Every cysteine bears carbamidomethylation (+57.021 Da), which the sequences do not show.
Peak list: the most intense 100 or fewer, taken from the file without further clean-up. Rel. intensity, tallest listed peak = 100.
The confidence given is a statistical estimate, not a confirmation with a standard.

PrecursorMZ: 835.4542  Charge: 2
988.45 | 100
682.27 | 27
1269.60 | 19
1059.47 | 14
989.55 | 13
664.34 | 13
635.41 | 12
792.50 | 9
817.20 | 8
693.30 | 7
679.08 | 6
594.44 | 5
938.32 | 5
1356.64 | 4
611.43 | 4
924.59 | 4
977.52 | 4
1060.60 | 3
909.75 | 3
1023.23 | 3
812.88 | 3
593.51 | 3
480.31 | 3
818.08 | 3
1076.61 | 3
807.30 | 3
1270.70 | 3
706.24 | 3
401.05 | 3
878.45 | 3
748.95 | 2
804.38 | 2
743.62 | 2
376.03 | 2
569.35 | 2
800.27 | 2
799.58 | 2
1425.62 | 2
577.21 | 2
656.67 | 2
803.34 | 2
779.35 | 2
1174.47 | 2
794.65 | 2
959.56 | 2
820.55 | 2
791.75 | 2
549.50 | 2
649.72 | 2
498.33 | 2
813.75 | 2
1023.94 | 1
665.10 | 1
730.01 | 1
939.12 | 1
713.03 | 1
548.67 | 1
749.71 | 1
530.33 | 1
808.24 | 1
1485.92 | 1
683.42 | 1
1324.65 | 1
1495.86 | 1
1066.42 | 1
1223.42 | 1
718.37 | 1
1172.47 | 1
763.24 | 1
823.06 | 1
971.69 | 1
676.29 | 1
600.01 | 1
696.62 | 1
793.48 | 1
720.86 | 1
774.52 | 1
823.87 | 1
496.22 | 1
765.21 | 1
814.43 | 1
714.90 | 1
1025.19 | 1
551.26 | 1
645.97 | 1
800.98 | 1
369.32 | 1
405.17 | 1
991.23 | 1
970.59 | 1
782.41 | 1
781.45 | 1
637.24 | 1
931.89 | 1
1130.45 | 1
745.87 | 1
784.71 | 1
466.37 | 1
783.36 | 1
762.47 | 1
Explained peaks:
* 376.03 = y3
* 401.05 = b4
* 480.31 = b5-H2O
* 611.43 = b6
* 635.41 = y12 2+
* 664.34 = b7-H2O
* 679.08 = y13 2+
* 682.27 = b7
* 683.42 = b7 M+1
* 693.30 = y6
* 743.62 = y14 2+
* 792.50 = y7
* 793.48 = y7 M+1
* 878.45 = b9
* 977.52 = b10
* 988.45 = y9
* 989.55 = y9 M+1
* 1059.47 = y10
* 1060.60 = y10 M+1
* 1076.61 = b11
* 1269.60 = y12
* 1270.70 = y12 M+1
* 1356.64 = y13
Peptide candidates: {"ALESPLAPVVVM(ox)ASNR": "almost certain"}
Elemental formula: C72H124N20O23S
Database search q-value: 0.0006
Source protein: RuvB-like helicase (Tb04.29M18.640, Q583J3)
Taxon: Trypanosoma brucei
Neutral mass: 1668.894 Da
Stretches of unproven order: A1-L2, P5-L6, P8-V9, M12-A13, S14-R16

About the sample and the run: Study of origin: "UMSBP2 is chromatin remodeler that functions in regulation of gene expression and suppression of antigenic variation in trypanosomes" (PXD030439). Organism: Trypanosoma brucei. The study examines whether the Trypanosoma brucei zinc-finger protein UMSBP2 acts as a chromatin remodeler. Proteins binding UMSBP2 were captured from cell lysate on an affinity column carrying UMSBP2, eluted with high salt, separated by SDS-PAGE, and gel bands were identified by LC-MS/MS. Conditions of this sample: material: cell lysate; treatment: affinity pull-down with TbUMSBP2 bait; extract: high-salt eluate, SDS-PAGE gel band, tryptic digest. Cleavage enzyme: trypsin. Instrument: LTQ Orbitrap (fragmentation by CID). Fragment masses are of low resolution, good to about 0.5 m/z.